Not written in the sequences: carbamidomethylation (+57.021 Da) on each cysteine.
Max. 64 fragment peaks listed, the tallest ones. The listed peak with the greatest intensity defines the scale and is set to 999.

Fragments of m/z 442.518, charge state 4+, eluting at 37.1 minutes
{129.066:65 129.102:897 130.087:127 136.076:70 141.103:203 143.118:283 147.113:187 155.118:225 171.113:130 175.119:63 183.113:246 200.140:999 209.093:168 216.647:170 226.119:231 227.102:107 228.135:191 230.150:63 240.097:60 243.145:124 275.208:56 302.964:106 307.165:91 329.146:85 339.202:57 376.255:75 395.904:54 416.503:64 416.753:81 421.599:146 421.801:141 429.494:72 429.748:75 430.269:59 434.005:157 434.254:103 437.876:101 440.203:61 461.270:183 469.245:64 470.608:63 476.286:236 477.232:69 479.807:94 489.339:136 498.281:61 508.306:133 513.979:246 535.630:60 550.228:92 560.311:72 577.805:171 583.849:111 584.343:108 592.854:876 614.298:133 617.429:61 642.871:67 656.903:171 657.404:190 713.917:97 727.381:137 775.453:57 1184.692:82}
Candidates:
#1 NILNKPEVNQKLTKK (0.99)
Molecular formula: C78H139N23O23 | Theoretical neutral mass: 1766.0414 Da | Intensity explained: 51% | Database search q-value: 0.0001 | Source protein: Kinesin-like protein KIF11 (KIF11, P52732) | Protein positions: 358-372 | Order not shown by the fragments: N1-I2, P6-E7, N9-Q10
Ions assigned: 129.102 [y1-H2O] | 130.087 [y1-NH3] | 147.113 [y1] | 200.140 [a2] | 228.135 [b2] | 275.208 [y2] | 376.255 [y3] | 430.269 [y7++] | 476.286 [y12+++] | 479.807 [y8++] | 489.339 [y4] | 498.281 [b13+++] | 513.979 [y13+++] | 583.849 [y10-H2O++] | 584.343 [y10-NH3++] | 592.854 [y10++] | 617.429 [y5] | 656.903 [y11++] | 657.404 [y11++ iso1] | 713.917 [y12++] | 1184.692 [y10]

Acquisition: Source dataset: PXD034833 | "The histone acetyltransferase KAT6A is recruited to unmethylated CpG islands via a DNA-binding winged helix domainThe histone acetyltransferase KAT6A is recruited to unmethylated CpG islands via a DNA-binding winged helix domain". Source organism: Homo sapiens. Conditions of this sample: strain: HEK293; material: cells; extract: FLAG immunoprecipitation. Protease used: trypsin. Spectra were acquired by HCD fragmentation; the instrument was Q Exactive HF.